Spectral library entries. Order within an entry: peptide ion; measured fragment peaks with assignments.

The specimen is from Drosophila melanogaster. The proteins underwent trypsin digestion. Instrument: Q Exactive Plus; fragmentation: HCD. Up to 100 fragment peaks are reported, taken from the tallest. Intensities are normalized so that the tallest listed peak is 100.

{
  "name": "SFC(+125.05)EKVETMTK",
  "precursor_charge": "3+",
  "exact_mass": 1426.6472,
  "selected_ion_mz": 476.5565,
  "mz": [102.055,102.092,104.053,107.050,110.072,112.087,115.087,120.081,126.055,128.107,129.066,129.102,130.065,130.086,136.076,141.102,143.118,144.081,147.044,147.113,155.118,157.097,157.134,158.093,162.091,169.133,171.113,173.129,175.119,183.113,183.149,185.129,185.165,187.144,191.118,197.129,199.181,200.139,201.070,201.124,207.113,215.139,219.113,227.176,229.119,230.150,233.165,235.108,237.124,239.095,240.135,247.108,248.161,256.166,258.146,260.197,272.172,288.203,295.103,304.130,324.198,327.096,330.112,330.141,338.182,358.107,369.122,379.200,389.240,399.081,418.731,427.749,436.221,437.251,456.562,456.895,458.271,462.782,470.261,474.248,480.249,483.253,499.753,514.815,538.785,557.305,585.270,588.275,597.281,599.808,609.292,621.349,647.389,670.815,704.410,708.360,757.438,787.451,836.455,946.402],
  "intensity": [7,6,2,2,10,4,2,52,2,3,3,42,3,12,24,2,5,2,3,19,3,3,11,4,11,2,4,3,19,2,3,6,6,2,3,3,5,7,7,3,100,4,7,2,4,4,3,10,2,3,6,6,13,3,2,5,4,2,2,3,8,5,8,3,3,7,3,3,3,4,5,3,2,3,3,3,8,2,3,9,7,3,2,11,2,4,2,7,59,3,8,4,3,9,7,14,2,5,11,2],
  "ann": ["imm(E)","","imm(M)","","","","","imm(F)","","","","y1-18","","y1-17","","","","","","y1","","","","","","","","","","","","","","","","","","","","internal VE-28","a2","","","","internal VE","y2-18","","b2","","","internal EK-18","","y2","","internal EK","","","","","","","","internal C(+125.05)E-28","","","internal C(+125.05)E","","y3","","","y7^2","","","","","","","","","y8-18^2","y4","y8^2","","","","","internal C(+125.05)EKV","y9-18^2","y9^2","","y5","","","y10^2","","y6","","","y7",""]
}
Probability: 0.99